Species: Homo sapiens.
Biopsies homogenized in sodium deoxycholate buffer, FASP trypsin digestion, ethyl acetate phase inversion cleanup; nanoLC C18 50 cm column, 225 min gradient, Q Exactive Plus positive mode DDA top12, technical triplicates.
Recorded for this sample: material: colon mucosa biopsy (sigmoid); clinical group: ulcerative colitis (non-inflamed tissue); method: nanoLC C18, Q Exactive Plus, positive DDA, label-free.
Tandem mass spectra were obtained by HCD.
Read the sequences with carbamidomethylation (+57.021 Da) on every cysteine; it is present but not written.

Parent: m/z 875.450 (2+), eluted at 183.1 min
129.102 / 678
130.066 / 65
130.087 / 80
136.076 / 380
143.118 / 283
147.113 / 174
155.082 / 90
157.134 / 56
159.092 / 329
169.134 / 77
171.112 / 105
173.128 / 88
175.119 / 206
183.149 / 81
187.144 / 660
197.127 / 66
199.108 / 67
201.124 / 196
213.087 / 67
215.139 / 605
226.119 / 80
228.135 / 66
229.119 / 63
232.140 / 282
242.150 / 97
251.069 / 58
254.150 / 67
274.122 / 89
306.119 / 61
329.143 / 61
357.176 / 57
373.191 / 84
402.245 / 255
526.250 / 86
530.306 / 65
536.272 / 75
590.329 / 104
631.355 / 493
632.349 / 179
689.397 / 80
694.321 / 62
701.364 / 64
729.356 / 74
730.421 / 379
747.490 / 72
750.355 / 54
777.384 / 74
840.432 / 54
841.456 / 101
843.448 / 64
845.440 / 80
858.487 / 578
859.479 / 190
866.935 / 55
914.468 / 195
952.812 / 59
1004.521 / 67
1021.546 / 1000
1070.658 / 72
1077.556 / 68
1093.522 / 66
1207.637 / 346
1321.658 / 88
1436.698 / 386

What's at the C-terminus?
Arginine (R).

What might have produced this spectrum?
TLVDNWYQVTQGIGR (0.99)

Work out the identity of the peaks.
* 136.076 = Y immonium
* 143.118 = int(GI-CO)
* 159.092 = W immonium
* 171.112 = int(GI)
* 173.128 = int(VT-CO)
* 175.119 = y1
* 187.144 = a2
* 197.127 = b2-H2O
* 201.124 = int(VT)
* 215.139 = b2
* 228.135 = int(QV)
* 232.140 = y2
* 329.143 = int(VDN)
* 402.245 = y4
* 526.250 = b5-NH3
* 530.306 = y5
* 631.355 = y6
* 701.364 = a6
* 729.356 = b6
* 730.421 = y7
* 841.456 = y8-NH3
* 858.487 = y8
* 866.935 = prec-NH3^2
* 1004.521 = y9-NH3
* 1021.546 = y9
* 1207.637 = y10
* 1321.658 = y11
* 1436.698 = y12